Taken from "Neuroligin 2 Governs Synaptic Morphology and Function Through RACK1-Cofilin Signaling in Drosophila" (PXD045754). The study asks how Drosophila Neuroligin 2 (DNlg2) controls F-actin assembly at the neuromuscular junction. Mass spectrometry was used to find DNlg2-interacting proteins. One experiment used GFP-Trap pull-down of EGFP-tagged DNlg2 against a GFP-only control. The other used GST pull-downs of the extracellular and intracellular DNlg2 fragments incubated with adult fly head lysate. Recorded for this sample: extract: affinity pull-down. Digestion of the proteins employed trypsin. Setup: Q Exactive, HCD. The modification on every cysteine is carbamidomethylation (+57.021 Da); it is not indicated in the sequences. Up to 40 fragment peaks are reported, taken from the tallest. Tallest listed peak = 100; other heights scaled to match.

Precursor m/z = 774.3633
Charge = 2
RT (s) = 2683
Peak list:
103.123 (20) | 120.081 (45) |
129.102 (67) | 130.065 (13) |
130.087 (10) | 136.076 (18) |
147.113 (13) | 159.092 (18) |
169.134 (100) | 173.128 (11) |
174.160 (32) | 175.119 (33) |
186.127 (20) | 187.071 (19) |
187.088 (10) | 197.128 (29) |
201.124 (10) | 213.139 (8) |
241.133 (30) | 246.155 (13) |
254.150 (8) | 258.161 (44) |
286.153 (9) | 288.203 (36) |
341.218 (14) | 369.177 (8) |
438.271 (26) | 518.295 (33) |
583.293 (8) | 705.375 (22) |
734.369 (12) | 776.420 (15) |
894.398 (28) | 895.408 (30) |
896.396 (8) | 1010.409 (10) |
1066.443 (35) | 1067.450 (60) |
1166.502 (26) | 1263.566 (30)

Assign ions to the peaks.
159.092 -> immonium W, 175.119 -> y1, 254.150 -> int(PVG), 258.161 -> a2, 286.153 -> b2, 288.203 -> y2, 369.177 -> int(PVGD), 518.295 -> y4, 734.369 -> y6, 894.398 -> y7, 895.408 -> y7 M+1, 1066.443 -> y9

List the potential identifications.
WVPVGDCTDTEIR (confidence 0.99)